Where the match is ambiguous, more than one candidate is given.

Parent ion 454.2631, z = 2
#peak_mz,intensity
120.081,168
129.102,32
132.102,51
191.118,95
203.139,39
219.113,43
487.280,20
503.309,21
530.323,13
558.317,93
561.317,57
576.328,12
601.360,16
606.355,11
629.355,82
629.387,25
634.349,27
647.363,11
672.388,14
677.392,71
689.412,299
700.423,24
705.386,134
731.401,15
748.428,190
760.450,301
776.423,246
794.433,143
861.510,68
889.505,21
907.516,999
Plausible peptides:
1) FAKRMAAL, 99%
Precursor mass error: +0.8 ppm
Bonds covered: 7 of 7
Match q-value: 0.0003
Protein: PIN2/TERF1-interacting telomerase inhibitor 1 (PINX1, Q96BK5)
Residues: 182-189
Protein's organism: Homo sapiens
Precursor neutral mass: 906.512 Da
Residues whose order the peaks leave open: none
Labelled peaks: 120.08: Imm-F | 132.10: y1 | 191.12: a2 | 203.14: y2 | 219.11: b2 | 487.28: int(AKRM) | 503.31: b4 | 561.32: y5 | 606.36: a5 | 634.35: b5 | 672.39: y6-NH3 | 677.39: a6 | 689.41: y6 | 705.39: b6 | 748.43: a7 | 760.45: y7 | 776.42: b7 | 907.52: parent

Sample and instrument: The specimen is from Homo sapiens. Experimental condition: strain: C8166; material: T cell line cells; treatment: uninfected; extract: HLA class I-bound peptides (W6/32 immunoprecipitation). The experiment did not involve protease digestion of the sample. Data were collected on Orbitrap Fusion Lumos.